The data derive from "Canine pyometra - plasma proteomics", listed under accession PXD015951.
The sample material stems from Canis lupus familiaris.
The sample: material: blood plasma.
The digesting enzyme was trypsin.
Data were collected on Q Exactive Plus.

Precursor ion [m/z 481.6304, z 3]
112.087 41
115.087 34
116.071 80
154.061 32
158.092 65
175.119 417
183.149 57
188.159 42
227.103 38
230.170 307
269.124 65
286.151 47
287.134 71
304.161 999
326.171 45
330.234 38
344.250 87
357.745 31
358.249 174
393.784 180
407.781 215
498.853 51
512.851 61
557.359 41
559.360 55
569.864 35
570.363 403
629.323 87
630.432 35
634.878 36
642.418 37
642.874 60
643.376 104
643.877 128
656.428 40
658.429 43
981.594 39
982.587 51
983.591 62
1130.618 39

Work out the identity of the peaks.
175.119: y1 +R
304.161: y2 +E
629.323: y5 +PID
358.249: b2 2+ +[TMT6plex]-QK[TMT6plex]
407.781: b3 2+ +V
512.851: b5 2+ +PI
570.363: b6 2+ +D
634.878: b7 2+ +E
158.092: y1-NH3
286.151: y2-H2O
287.134: y2-NH3
330.234: a1
326.171: int(PID)
112.087: Imm-R-NH3
230.170: cleaved tag

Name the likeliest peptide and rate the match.
[TMT6plex]-QK[TMT6plex]VPIDER
How sure: 99%

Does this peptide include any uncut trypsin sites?
After K2; 1 in total.